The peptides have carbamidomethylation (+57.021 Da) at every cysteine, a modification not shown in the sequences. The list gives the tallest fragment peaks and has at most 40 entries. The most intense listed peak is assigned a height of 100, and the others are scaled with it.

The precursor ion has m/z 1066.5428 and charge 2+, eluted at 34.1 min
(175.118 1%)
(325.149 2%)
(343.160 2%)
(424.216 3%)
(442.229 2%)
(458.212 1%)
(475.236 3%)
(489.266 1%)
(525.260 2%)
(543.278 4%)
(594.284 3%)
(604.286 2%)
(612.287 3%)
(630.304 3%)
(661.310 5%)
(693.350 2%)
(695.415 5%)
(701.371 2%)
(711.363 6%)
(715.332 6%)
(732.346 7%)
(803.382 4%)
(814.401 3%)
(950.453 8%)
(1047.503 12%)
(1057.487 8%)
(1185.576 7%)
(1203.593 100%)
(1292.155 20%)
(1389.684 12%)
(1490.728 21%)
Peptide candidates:
1. TVPGSTVTSVPGVFAAGDVQDK | 0.99
Elemental formula: C93H150N24O33 | Error: -4.1 ppm | Protein: Thioredoxin reductase (PPAR00522_LOCUS14287, A0A7S0V3V0) | Neutral mass: 2131.071 Da | Residues the ladder does not order: T1-S5, S9-V10, P11-V13, V19-K22
Peak annotations: y12 = 1203.593 | y15 = 1490.728 | y14 = 1389.684 | y9 = 950.453 | y12-H2O = 1185.576 | y7 = 732.346 | y7-NH3 = 715.332 | y6 = 661.310 | b6 = 543.278 | y8 = 803.382 | b5-H2O = 424.216 | b5 = 442.229 | b6-H2O = 525.260 | internal DVQ = 343.160 | y5 = 604.286 | y4 = 489.266

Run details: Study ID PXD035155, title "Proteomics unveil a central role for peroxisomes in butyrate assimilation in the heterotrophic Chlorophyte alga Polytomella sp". Organism of origin: Polytomella sp. SAG 198.80. Digestion of the proteins employed trypsin. Acquired on Q Exactive HF.